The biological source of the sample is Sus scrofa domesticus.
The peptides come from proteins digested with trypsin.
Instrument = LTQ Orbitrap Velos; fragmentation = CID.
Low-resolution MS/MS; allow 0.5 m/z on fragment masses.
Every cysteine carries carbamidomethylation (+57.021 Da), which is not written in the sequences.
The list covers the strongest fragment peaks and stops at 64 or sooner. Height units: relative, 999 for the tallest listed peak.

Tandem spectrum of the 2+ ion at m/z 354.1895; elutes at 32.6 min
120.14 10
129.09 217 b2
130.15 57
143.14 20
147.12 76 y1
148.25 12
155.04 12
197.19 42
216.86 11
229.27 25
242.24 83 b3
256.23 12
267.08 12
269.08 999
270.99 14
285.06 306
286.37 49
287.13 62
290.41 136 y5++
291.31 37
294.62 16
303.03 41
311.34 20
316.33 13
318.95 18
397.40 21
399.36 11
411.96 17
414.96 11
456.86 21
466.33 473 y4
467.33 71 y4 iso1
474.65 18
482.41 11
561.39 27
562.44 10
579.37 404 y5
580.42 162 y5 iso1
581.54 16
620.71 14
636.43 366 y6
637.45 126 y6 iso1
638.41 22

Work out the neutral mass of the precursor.
Mass (neutral) 706.364 Da, computed as (m/z − 1.00728) × 2.

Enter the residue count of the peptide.
Number of residues: 7.

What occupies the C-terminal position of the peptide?
Lysine, written K.

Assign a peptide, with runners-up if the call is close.
AGLDGFK, highly likely

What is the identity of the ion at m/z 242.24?
The signal at m/z 242.24 corresponds to b3, namely the first 3 residues (AGL), charge 1+.

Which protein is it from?
Sperm acrosome associated 5 (SPACA5, D5K891), residues 36 to 42; it is shared, with other genes numbering 1.